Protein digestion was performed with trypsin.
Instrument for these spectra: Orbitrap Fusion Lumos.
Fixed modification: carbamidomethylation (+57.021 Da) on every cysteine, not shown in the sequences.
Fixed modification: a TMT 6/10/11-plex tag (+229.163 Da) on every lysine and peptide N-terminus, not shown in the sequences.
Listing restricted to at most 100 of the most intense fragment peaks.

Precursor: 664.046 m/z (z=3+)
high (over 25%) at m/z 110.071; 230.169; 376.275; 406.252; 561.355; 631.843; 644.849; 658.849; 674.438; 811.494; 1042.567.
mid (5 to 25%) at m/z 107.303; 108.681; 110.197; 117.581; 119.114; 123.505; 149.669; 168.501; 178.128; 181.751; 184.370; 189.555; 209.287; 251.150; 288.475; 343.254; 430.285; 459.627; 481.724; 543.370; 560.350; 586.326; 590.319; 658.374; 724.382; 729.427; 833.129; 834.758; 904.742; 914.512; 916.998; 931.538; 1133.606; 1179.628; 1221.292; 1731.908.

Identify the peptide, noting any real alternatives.
1. LSIGEGQQHHLGGAK 99%

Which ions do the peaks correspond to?
110.071 -> H immonium, 230.169 -> tag ion, 251.150 -> internal-HL, 343.254 -> b1, 376.275 -> y1, 406.252 -> y6^2, 430.285 -> b2, 543.370 -> b3, 561.355 -> y4, 590.319 -> b9^2, 658.374 -> precursor-NH3^3, 658.849 -> b10^2, 674.438 -> y5, 724.382 -> y12^2, 729.427 -> b5, 811.494 -> y6, 914.512 -> b7, 1042.567 -> b8, 1179.628 -> b9

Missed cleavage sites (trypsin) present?
Count: 0.

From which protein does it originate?
Fibrinogen C-terminal domain-containing protein (FGG, A0ABI7YZQ5), residues 429 to 443.